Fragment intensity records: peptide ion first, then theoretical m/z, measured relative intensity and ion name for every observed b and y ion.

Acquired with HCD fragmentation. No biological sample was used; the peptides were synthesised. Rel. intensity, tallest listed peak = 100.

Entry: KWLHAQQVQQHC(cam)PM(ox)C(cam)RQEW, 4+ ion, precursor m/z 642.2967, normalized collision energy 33
```text
(205.097,83) (y1)
(283.166,63) (b4++)
(315.182,10) (b2)
(318.684,39) (b5++)
(382.714,73) (b6++)
(428.266,22) (b3)
(446.743,41) (b7++)
(462.246,29) (b11+++)
(496.277,34) (b8++)
(511.713,49) (y7++)
(515.589,20) (b12+++)
(560.307,22) (b9++)
(565.325,56) (b4)
(591.728,22) (y8++)
(618.299,22) (y4)
(624.336,24) (b10++)
(636.362,32) (b5)
(660.258,27) (y9++)
(713.640,41) (y16+++)
(751.335,22) (y17+++)
(778.330,29) (y5)
(813.362,34) (y18+++)
(837.850,22) (y12++)
(892.479,15) (b7)
(901.880,24) (y13++)
(1001.427,24) (y15++)
(1022.418,100) (y7)
(1182.449,20) (y8)
```

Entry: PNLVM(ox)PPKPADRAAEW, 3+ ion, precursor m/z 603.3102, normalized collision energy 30
```text
(205.097,10) (y1)
(212.103,70) (b2)
(325.187,30) (b3)
(424.255,8) (b4)
(458.220,16) (y8++)
(570.793,4) (y10++)
(571.291,24) (b5)
(619.320,100) (y11++)
(632.315,8) (y5)
(668.344,4) (b6)
(692.838,50) (y12++)
(742.372,44) (y13++)
(798.914,68) (y14++)
(802.417,6) (b15++)
(818.379,4) (y7)
(855.935,92) (y15++)
(915.432,64) (y8)
(1043.527,2) (y9)
(1140.580,6) (y10)
(1237.632,24) (y11)
```

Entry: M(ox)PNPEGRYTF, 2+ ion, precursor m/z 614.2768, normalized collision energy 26
```text
(166.086,13) (y1)
(245.095,32) (b2)
(267.134,7) (y2)
(359.138,22) (b3)
(435.211,20) (y7++)
(481.213,2) (b8++)
(492.233,16) (y8++)
(531.737,14) (b9++)
(540.759,18) (y9++)
(585.234,2) (b5)
(586.298,2) (y4)
(643.320,22) (y5)
(772.362,6) (y6)
(798.356,1) (b7)
(869.415,100) (y7)
(961.420,3) (b8)
(983.458,26) (y8)
(1062.467,2) (b9)
(1080.511,13) (y9)
```

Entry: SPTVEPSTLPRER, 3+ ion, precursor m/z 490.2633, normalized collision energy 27
```text
(175.119,3) (y1)
(185.092,16) (b2)
(286.140,6) (b3)
(335.703,1) (y5++)
(385.208,2) (b4)
(429.743,2) (y7++)
(478.270,79) (y8++)
(514.251,3) (b5)
(542.791,71) (y9++)
(557.315,2) (y4)
(592.325,60) (y10++)
(642.849,100) (y11++)
(647.836,7) (b12++)
(691.375,4) (y12++)
(955.532,2) (y8)
```

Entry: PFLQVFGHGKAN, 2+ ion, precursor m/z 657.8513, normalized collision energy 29
```text
(245.128,100) (b2)
(358.213,28) (b3)
(389.214,25) (y4)
(486.271,36) (b4)
(526.273,22) (y5)
(583.295,25) (y6)
(585.340,18) (b5)
(591.825,55) (b11++)
(730.363,40) (y7)
(829.432,37) (y8)
(1070.574,35) (y10)
(1217.643,20) (y11)
```